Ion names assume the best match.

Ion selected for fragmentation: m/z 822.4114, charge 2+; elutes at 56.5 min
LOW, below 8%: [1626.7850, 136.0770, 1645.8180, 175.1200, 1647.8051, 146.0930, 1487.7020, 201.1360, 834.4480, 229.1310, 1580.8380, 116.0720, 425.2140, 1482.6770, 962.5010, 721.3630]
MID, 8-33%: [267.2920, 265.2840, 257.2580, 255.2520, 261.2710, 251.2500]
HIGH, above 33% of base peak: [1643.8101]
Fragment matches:
* 175.1200 = y1 +R
* 425.2140 = y3 +YS
* 721.3630 = b3 +(+304.21)-C(+57.02)QQ
* 834.4480 = b4 +L
* 962.5010 = b5 +Q
* 1643.8101 = prec
* 136.0770 = immonium Y
Best candidate: (+304.21)-C(+57.02)QQLQQEYSR
ID confidence: 90%
Modified residues: a TMTpro tag on the N-terminus and carbamidomethylation on C1 | Chemical formula: C62[13C]7H111N19[15N]2O23S | Precursor mass error: +1.5 ppm | Share of listed intensity explained: 51% | Bond coverage: 5 of 9 | Precursor neutral mass: 1642.808 Da | Order not fixed by the main ion series: C1-Q3, Q6-E7, Y8-S9

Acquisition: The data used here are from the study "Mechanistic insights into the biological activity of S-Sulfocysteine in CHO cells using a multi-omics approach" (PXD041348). Sampled organism(s): Cricetulus griseus. Experimental condition: run type: fraction series; strain: CHO-K1 GS; material: cells; extract: tryptic peptides, high pH reversed-phase fraction; fraction: fraction 2. Enzyme: trypsin. The mass spectrometer used for acquisition was timsTOF Pro.